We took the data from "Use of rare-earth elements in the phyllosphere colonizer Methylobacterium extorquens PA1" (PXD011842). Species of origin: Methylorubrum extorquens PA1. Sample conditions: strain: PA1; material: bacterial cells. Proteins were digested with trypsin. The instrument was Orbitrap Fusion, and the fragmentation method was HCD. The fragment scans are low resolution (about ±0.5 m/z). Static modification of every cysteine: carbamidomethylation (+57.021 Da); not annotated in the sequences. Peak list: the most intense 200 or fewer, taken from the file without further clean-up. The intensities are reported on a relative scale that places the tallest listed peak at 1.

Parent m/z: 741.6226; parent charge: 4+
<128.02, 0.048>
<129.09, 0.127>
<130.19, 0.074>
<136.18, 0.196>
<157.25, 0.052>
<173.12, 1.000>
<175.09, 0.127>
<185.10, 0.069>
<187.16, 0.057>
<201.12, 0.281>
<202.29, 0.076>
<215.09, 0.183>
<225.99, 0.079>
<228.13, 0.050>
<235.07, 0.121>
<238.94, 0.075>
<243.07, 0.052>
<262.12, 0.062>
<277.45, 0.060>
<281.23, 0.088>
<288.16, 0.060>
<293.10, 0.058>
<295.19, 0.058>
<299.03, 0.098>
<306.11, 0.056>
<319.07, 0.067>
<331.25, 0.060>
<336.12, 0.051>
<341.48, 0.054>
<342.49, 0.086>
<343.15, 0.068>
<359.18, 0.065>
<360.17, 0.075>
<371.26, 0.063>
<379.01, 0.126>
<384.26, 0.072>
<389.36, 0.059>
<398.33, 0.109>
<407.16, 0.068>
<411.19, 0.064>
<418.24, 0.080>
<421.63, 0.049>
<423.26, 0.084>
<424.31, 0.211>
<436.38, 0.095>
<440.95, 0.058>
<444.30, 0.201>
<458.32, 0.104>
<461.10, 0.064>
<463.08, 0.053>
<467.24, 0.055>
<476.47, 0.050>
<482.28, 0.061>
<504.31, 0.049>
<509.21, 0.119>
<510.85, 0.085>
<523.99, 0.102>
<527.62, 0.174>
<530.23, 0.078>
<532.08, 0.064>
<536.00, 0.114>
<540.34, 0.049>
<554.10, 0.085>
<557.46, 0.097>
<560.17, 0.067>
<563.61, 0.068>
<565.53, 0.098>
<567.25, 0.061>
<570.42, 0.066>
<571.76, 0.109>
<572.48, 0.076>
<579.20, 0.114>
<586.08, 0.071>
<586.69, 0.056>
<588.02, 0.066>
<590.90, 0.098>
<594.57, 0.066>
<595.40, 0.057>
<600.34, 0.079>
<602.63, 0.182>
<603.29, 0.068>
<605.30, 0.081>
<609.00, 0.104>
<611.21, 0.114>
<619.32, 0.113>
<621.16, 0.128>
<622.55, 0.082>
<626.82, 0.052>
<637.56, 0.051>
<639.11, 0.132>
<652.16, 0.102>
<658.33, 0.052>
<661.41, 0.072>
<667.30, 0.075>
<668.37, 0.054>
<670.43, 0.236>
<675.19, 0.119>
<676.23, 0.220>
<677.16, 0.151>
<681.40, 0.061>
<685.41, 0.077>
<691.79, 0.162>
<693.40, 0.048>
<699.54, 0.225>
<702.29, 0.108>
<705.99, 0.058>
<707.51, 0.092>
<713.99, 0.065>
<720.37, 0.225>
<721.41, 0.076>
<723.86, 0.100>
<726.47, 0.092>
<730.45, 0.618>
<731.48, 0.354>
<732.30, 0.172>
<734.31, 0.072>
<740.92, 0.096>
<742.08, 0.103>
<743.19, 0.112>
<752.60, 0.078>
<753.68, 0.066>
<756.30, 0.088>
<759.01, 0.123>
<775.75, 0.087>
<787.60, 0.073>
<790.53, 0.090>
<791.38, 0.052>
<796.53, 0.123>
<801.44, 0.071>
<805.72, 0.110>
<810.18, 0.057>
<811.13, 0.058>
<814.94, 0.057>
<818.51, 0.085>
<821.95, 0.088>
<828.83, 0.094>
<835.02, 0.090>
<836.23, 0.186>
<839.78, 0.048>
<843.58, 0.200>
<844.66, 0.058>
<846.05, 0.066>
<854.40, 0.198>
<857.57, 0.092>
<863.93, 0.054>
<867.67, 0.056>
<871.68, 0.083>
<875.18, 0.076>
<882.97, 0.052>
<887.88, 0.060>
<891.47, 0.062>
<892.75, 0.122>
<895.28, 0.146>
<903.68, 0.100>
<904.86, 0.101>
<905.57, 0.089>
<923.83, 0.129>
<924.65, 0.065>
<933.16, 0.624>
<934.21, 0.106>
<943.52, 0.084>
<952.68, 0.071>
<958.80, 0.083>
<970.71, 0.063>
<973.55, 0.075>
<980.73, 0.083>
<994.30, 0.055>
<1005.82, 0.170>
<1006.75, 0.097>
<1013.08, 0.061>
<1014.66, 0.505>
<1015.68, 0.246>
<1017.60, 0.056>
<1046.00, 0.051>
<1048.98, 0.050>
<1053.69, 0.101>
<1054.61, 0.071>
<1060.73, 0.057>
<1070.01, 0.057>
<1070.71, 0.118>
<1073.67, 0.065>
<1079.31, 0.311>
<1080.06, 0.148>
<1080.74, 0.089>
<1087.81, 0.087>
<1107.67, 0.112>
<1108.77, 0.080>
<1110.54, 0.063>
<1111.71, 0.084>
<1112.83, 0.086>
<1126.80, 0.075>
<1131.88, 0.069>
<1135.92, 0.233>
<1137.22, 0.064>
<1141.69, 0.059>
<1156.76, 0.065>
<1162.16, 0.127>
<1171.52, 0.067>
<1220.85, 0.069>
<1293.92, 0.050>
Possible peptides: {"TVSTAYALEYGTDEIEIHVDAIKPGDR": "99%"}
PTMs: none
Chemical formula: C130H203N33O46
Intensity explained: 20%
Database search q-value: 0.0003
Protein: Adenine phosphoribosyltransferase (apt, A9W0A8)
Location: 93-119
Taxon: Methylorubrum extorquens
Precursor neutral mass: 2962.461 Da
Peak annotations:
* 136.18 = imm. Y
* 173.12 = a2
* 175.09 = y1
* 201.12 = b2
* 288.16 = b3
* 444.30 = y4
* 605.30 = b6-H2O
* 685.41 = y6
* 756.30 = y7
* 796.53 = y14²⁺
* 854.40 = y8-NH3 or y15²⁺
* 933.16 = y17²⁺
* 1014.66 = y18²⁺
* 1079.31 = y19²⁺
* 1107.67 = y10
* 1108.77 = y10 M+1
* 1135.92 = y20²⁺